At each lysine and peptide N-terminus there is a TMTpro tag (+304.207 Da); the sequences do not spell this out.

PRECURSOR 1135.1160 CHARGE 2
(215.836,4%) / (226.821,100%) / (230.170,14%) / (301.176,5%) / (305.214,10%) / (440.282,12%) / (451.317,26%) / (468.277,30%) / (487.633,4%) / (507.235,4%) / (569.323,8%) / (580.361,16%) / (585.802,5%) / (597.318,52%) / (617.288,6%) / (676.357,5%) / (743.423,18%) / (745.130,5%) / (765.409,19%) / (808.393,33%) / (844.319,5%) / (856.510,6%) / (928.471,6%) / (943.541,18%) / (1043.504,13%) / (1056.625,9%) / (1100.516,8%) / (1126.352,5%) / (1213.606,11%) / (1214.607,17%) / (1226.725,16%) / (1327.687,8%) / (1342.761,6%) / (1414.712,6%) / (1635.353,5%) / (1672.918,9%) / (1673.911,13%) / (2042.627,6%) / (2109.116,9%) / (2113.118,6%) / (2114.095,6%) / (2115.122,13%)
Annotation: 305.214 = tag ion, 440.282 = a1, 451.317 = y1, 468.277 = b1, 569.323 = a2, 580.361 = y2, 597.318 = b2, 617.288 = internal PAYDGL, 676.357 = b3-18, 743.423 = y3, 765.409 = b4, 856.510 = y4, 928.471 = b5, 943.541 = y5, 1043.504 = b6, 1056.625 = y6, 1100.516 = b7, 1213.606 = b8, 1226.725 = y8, 1672.918 = y12, 1673.911 = y12 M+1
Proposed sequence: YEPAYDGLISLYEK
Confidence in the match: 0.99
Could also be: none close
Modified residues: only the fixed ones | Error: -0.0 ppm | Intensity explained: 54% | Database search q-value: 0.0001 | Protein: Probable O-linked GlcNAc transferase (Bd3840, Q6MGT2) | Taxon: Bdellovibrio bacteriovorus | Residues the ladder does not order: P3-A4

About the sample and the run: Organism: Bdellovibrio bacteriovorus HD100. Conditions of this sample: strain: HD100 and K-12 MG1655; material: cell pellet; genotype: wild type; medium: Ca/HEPES buffer. Protein digestion was performed with trypsin. Instrument for these spectra: Orbitrap Fusion Lumos.